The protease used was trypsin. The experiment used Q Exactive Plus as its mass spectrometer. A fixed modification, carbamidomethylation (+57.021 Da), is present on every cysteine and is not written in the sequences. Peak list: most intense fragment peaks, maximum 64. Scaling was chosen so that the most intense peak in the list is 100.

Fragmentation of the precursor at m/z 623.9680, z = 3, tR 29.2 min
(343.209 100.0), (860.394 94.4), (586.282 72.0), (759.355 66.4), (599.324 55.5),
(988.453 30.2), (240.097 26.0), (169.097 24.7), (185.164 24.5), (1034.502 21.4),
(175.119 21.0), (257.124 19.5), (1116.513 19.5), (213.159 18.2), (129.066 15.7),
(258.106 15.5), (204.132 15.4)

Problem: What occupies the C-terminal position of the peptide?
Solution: It is arginine (R).

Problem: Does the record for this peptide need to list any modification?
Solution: No.

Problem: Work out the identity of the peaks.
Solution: [(175.119, "y1"), (343.209, "y3"), (599.324, "y5"), (759.355, "y6"), (860.394, "y7"), (988.453, "y8"), (1116.513, "y9"), (586.282, "b5"), (169.097, "internal-PA"), (240.097, "internal-EQ-H2O"), (257.124, "internal-QQ"), (258.106, "internal-EQ")]

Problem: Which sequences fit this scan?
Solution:
* VTEQQPAQQTCQQPAR (near certain, 99%)

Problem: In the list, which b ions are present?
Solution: b5.

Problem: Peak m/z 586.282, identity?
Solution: m/z: 586.282 | Ion: b5 | Description: the first 5 residues (VTEQQ), charge 1+

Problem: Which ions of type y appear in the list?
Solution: y1, y3, y5, y6, y7, y8 and y9.